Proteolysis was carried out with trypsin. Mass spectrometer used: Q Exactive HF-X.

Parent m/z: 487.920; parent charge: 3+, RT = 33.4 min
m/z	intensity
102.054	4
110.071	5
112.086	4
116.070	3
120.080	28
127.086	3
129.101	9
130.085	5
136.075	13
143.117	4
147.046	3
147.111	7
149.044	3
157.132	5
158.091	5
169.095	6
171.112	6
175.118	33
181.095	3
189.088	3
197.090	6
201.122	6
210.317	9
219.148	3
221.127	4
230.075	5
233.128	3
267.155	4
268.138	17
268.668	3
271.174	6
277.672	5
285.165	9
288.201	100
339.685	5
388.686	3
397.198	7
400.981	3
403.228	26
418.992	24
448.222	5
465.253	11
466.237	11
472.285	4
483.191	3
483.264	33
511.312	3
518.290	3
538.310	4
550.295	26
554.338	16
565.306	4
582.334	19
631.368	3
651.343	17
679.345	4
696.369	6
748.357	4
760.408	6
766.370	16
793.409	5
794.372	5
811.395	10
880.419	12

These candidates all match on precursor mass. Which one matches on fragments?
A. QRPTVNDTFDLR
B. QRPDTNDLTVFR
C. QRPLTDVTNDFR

A fits best.

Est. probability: 99%
Fragment ions: imm R-NH3 (112.086); imm F (120.080); y1-NH3 (158.091); y1 (175.118); int. TV (201.122); int. ND (230.075); b4-H2O^2+ (233.128); b2-H2O (267.155); b2-NH3 (268.138); y2-NH3 (271.174); b2 (285.165); y2 (288.201); b6-H2O^2+ (339.685); b7-H2O^2+ (397.198); y3 (403.228); b4-H2O (465.253); b4-NH3 (466.237); b4 (483.264); y4 (550.295); a5 (554.338); b5-NH3 (565.306); b5 (582.334); y5 (651.343); b6-NH3 (679.345); b6 (696.369); y6-H2O (748.357); y6 (766.370); b7-NH3 (794.372); b7 (811.395); y7 (880.419)